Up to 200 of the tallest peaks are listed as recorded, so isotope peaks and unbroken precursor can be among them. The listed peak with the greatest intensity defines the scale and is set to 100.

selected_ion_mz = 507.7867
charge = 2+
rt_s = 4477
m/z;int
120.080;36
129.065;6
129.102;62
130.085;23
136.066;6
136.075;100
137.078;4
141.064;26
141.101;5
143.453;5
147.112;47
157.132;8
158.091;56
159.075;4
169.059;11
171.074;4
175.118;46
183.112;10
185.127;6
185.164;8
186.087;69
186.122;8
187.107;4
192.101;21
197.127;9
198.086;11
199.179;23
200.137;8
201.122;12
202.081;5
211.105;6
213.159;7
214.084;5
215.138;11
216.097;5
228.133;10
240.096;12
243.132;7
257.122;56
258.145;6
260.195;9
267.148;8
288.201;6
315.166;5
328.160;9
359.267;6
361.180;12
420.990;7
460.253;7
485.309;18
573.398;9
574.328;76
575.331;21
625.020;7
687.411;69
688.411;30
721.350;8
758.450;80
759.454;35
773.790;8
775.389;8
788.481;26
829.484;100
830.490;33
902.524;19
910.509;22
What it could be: {"NAAALSQALR": "99%"}
Modifications: none
Chemical formula: C42H75N15O14
Theoretical neutral mass: 1013.5618 Da
Bond coverage: 6 of 9
Neutral mass: 1013.559 Da
Residues whose order the peaks leave open: N1-A2, S6-A8
Matched peaks: 175.118 [y1], 288.201 [y2], 574.328 [y5], 687.411 [y6], 758.450 [y7], 829.484 [y8], 186.087 [b2], 257.122 [b3], 328.160 [b4], 169.059 [b2-NH3], 240.096 [b3-NH3], 158.091 [a2], 157.132 [int(AL-CO)], 183.112 [int(LS-H2O)], 185.127 [int(AL)], 198.086 [int(SQ-H2O)], 201.122 [int(LS)], 216.097 [int(SQ)], 575.331 [y5 isotope], 688.411 [y6 isotope], 759.454 [y7 isotope], 830.490 [y8 isotope]

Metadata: Species listed for the study: Homo sapiens and Mus musculus. Sample conditions: material: iPSC-derived cardiomyocytes; time: day 12 of differentiation; extract: mitochondria-enriched protein extract. Digestion: trypsin. The mass spectrometer was Q Exactive.